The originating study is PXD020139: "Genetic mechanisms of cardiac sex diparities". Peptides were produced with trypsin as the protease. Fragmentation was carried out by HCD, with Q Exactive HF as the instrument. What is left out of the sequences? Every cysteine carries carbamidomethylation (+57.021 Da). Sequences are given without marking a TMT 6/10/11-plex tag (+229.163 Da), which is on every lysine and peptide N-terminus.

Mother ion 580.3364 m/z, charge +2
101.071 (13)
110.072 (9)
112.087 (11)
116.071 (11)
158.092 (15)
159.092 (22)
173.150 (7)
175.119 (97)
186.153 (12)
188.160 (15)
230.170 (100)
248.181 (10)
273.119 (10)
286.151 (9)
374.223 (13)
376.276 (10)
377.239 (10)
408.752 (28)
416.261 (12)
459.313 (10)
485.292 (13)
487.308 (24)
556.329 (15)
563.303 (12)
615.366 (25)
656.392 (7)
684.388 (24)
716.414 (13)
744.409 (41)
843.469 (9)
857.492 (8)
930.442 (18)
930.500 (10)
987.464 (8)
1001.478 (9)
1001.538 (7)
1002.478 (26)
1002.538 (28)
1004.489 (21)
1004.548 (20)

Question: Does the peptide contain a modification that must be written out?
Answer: No reportable modification.

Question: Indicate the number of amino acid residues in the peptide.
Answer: 8 amino acid residues.

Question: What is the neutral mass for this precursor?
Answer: M = (m/z − 1.00728) × 2 = 1158.658 Da.

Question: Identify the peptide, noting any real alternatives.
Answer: SGIQELQR
ID confidence: 99%

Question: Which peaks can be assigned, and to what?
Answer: 101.071 = imm. Q; 112.087 = imm. R-NH3; 158.092 = y_1-NH3; 175.119 = y_1; 230.170 = intact tag; 286.151 = y_2-NH3; 374.223 = b_2; 416.261 = y_3; 459.313 = a_3; 487.308 = b_3; 615.366 = b_4; 716.414 = a_5; 744.409 = b_5; 843.469 = y_7; 857.492 = b_6

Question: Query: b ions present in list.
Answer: b2, b3, b4, b5 and b6.

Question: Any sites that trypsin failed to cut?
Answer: There are none.

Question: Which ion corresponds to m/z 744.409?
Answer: mz=744.409; ion=b_5; description=the first 5 residues (SGIQE), charge 1+

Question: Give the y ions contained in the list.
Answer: y1, y3 and y7.